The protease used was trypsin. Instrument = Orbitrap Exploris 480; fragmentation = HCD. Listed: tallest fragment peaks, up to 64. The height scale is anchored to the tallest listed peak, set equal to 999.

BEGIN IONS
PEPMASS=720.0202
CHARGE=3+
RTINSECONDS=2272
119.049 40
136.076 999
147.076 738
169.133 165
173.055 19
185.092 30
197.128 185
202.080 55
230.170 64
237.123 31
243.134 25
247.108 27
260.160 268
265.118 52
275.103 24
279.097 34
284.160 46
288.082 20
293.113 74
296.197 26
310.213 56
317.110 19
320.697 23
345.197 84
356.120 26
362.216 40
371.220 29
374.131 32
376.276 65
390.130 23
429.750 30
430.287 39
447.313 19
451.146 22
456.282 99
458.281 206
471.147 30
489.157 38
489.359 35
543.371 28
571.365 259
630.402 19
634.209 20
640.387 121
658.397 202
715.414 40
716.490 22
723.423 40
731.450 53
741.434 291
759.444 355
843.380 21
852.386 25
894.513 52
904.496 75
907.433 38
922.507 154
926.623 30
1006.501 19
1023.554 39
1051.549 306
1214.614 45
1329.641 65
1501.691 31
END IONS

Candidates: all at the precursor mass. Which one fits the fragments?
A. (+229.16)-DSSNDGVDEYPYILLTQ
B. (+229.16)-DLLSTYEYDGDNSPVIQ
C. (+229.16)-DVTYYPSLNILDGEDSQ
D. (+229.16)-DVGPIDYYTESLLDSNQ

Candidate B.

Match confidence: confident
Fragment ions:
136.076,imm Y
147.076,y1
169.133,int. PV-CO
173.055,int. DG
185.092,int. SP
197.128,int. PV
230.170,cleaved tag
237.123,int. TY-CO
243.134,y2-NH3
247.108,int. TY-H2O
260.160,y2
265.118,int. TY
275.103,int. YE-H2O
279.097,int. YD
284.160,int. SPV
288.082,int. DGD
293.113,int. YE
310.213,int. PVI
317.110,int. DNS
345.197,b1
374.131,int. GDNS
430.287,a2
451.146,int. YDGD
456.282,y4
458.281,b2
543.371,a3
571.365,b3
630.402,a4
640.387,b4-H2O
658.397,b4
731.450,a5
741.434,b5-H2O
759.444,b5
894.513,a6
904.496,b6-H2O
922.507,b6
1023.554,a7
1051.549,b7
1214.614,b8
1329.641,b9
1501.691,b11